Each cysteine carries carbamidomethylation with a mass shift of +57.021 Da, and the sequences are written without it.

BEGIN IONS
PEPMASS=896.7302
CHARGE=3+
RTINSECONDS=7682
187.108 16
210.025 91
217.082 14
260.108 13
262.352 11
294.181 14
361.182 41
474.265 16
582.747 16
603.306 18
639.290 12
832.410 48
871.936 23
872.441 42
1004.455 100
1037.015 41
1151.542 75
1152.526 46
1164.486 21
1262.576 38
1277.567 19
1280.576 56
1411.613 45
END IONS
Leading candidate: VCCLEKDMQIMEFGDQTEIGER [90%]
Modifications: only the fixed ones
Chemical formula: C110H178N30O40S4
Calculated monoisotopic mass: 2687.1699 Da
Cleavages seen: 10 of 21
Neutral mass: 2687.169 Da
Fragment annotation:
260.108 b2
361.182 y3
474.265 y4
582.747 b9^2+
603.306 y5
639.290 b10^2+
832.410 y7
1004.455 y9
1151.542 y10
1164.486 b9
1262.576 y11-18
1277.567 b10
1280.576 y11
1411.613 y12

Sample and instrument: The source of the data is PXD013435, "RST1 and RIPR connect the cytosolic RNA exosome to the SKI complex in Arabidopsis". Sample: Arabidopsis thaliana. Co-immunoprecipitation proteomics in Arabidopsis flower buds to identify partners of the cytosolic RNA exosome. GFP-tagged RST1, RIPR, RRP41, RRP45B/CER7 and RRP45A were used as baits, compared with control IPs (wild type or free GFP with anti-GFP antibodies, and anti-HA IPs). Experimental condition: strain: Col-0; material: flower buds. Proteolysis was carried out with trypsin. Instrument = Q Exactive.